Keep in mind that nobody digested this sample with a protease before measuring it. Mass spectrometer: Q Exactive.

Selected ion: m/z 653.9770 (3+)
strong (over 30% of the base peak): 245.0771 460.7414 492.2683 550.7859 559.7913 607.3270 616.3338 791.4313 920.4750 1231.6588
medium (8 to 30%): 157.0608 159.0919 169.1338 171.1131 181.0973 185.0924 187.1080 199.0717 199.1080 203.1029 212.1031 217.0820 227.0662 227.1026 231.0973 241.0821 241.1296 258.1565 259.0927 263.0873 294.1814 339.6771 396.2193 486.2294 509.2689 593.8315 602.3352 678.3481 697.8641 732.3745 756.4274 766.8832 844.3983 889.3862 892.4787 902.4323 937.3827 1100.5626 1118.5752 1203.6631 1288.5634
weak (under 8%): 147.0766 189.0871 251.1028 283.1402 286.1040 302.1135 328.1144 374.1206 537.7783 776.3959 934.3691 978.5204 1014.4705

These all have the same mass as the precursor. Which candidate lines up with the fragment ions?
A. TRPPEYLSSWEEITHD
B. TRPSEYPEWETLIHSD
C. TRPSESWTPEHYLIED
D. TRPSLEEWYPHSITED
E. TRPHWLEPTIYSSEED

E
b and y ion matches: 1 for A, 1 for B, 3 for C, 2 for D and 15 for E.

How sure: 99%
Assignments:
159.09  Imm-W
171.11  int. PT-CO
181.10  int. PT-H2O
189.09  int. SE-CO
199.07  int. SE-H2O
199.11  int. PT
217.08  int. SE
227.10  int. EP
231.10  int. EE-CO
241.08  int. EE-H2O
241.13  b2-NH3
245.08  y2-H2O
251.10  int. YS
258.16  b2
259.09  int. EE
263.09  y2
339.68  b5++
374.12  y3-H2O
396.22  b6++
460.74  b7++
492.27  b4
509.27  b8++
550.79  b9-H2O++
559.79  b9++
607.33  b10-H2O++
616.33  b10++
678.35  b5
697.86  b11++
732.37  b12-H2O++
791.43  b6
892.48  a7
920.48  b7
1100.56  b9-H2O
1118.58  b9
1203.66  a10
1231.66  b10